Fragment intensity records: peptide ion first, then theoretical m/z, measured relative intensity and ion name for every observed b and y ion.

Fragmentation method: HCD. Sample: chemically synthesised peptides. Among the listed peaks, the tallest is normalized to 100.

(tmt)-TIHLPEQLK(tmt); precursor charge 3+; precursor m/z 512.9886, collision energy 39
291.1841	41	b3^2
309.2128	1	y3^2
331.2179	21	b1
347.7261	7	b4^2
376.2757	56	y1
396.2525	2	b5^2
422.2605	20	y5^2
444.3019	84	b2
460.7738	4	b6^2
478.8026	1	y6^2
489.3598	40	y2
524.8030	3	b7^2
581.3608	100	b3
617.4184	42	y3
694.4449	23	b4
746.4610	25	y4
843.5137	32	y5
956.5978	1	y6

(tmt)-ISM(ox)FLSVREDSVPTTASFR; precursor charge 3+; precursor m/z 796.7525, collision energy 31
175.1190	40	y1
343.2543	40	b1
712.3763	80	b10^2
779.4046	80	y7
805.4265	40	b12^2
965.5051	100	y9
1023.5016	20	y18^2

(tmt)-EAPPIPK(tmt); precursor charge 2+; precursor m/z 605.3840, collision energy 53
359.2128	100	b1
376.2757	27	y1
430.2499	40	b2
473.3285	77	y2
527.3027	16	b3
586.4125	2	y3
624.3555	1	b4
683.4653	2	y4
780.5181	1	y5

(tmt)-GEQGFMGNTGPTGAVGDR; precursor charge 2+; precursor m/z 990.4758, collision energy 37
175.1190	100	y1
287.1917	21	b1
290.1459	5	y2
347.1674	17	y3
416.2343	56	b2
446.2358	28	y4
517.2729	8	y5
544.2928	40	b3
574.2944	16	y6
601.3143	37	b4
675.3420	4	y7
748.3827	51	b5
772.3948	16	y8
829.4163	30	y9
879.4232	31	b6
930.4639	15	y10
936.4446	21	b7
1044.5068	12	y11
1050.4875	39	b8
1101.5283	33	y12
1151.5353	16	b9
1208.5568	19	b10
1232.5688	20	y13
1379.6372	9	y14
1436.6587	24	y15
1564.7173	11	y16

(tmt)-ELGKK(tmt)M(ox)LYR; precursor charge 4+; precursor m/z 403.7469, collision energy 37
175.1190	41	y1
329.2103	3	b4^2
338.1823	36	y2
338.8952	32	b5^3
359.2128	100	b1
361.8897	4	y6^3
380.8969	4	y7^3
387.9070	4	b6^3
451.2664	45	y3
472.2969	49	b2
478.2834	16	y5^2
507.8392	14	b5^2
529.3184	85	b3
570.8417	5	y7^2
598.3018	4	y4
627.3837	4	y8^2
657.4133	7	b4

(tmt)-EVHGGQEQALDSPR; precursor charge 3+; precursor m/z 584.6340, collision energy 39
175.1190	13	y1
272.1717	12	y2
294.1610	1	y5^2
298.1737	49	b3^2
326.6844	36	b4^2
355.1952	42	b5^2
359.2128	100	b1
419.2245	49	b6^2
458.2812	59	b2
474.2307	22	y4
483.7458	39	b7^2
547.7750	24	b8^2
583.2936	8	b9^2
587.3148	24	y5
595.3401	24	b3
647.8104	2	y12^2
652.3616	7	b4
658.3519	32	y6
697.3491	2	b11^2
709.3831	11	b5
786.4105	16	y7
837.4417	4	b6
915.4531	12	y8
966.4843	3	b7
1043.5116	2	y9
1100.5331	3	y10
1157.5546	5	y11